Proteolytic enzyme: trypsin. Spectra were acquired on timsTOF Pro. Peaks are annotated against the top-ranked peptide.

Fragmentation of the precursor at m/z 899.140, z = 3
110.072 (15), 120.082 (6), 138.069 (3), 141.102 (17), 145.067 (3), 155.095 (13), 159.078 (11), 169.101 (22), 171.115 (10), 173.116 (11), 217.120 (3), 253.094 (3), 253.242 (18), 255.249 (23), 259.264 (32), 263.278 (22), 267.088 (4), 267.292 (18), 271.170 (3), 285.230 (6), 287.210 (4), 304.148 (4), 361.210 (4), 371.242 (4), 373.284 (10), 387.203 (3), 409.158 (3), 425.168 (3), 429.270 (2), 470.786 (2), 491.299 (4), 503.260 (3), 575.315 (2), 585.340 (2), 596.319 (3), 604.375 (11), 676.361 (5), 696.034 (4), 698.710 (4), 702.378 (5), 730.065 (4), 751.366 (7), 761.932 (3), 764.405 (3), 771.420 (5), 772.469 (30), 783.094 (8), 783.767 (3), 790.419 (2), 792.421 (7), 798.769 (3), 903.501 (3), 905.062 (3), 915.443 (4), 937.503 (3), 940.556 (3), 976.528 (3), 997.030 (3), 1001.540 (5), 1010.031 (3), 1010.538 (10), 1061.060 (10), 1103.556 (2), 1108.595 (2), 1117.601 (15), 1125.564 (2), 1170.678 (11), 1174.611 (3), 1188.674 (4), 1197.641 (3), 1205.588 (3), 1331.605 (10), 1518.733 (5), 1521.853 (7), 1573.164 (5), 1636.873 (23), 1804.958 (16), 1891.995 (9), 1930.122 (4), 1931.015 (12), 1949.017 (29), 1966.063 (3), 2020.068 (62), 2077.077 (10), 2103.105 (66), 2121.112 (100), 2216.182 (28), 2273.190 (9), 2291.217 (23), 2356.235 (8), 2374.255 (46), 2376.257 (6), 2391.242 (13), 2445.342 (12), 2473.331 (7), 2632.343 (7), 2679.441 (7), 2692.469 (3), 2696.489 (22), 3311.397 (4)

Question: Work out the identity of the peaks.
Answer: y3 = 304.148, y6 = 575.315, y7 = 676.361, b1 = 491.299, b2 = 604.375, b4 = 772.469, b6 = 940.556, b8 = 1188.674, b11 = 1521.853, b12 = 1636.873, b14 = 1804.958, b15 = 1891.995, b16 = 1949.017, b17 = 2020.068, b17²⁺ = 1010.538, b18 = 2121.112, b18²⁺ = 1061.060, b19²⁺ = 1117.601, b20 = 2291.217, b8-H2O = 1170.678, b15-H2O²⁺ = 937.503, b16-H2O = 1931.015, b17-H2O²⁺ = 1001.540, b18-H2O = 2103.105, b19-H2O = 2216.182, b19-H2O²⁺ = 1108.595, b20-H2O = 2273.190, b21-H2O = 2374.255, b22-H2O = 2473.331, AS internal = 159.078, HD internal = 253.094, Imm-H = 110.072, Imm-F = 120.082

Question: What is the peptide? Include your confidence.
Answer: [+304.2071]-WLPAPATFPVHDPASGATLGTVAD (confidence 0.99)

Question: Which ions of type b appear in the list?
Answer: b1, b2, b4, b6, b8, b11, b12, b14, b15, b16, b17, b18, b19 and b20.

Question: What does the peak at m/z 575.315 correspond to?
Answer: m/z 575.315 is assigned as y6, that is, the last 6 residues (LGTVAD), charge 1+.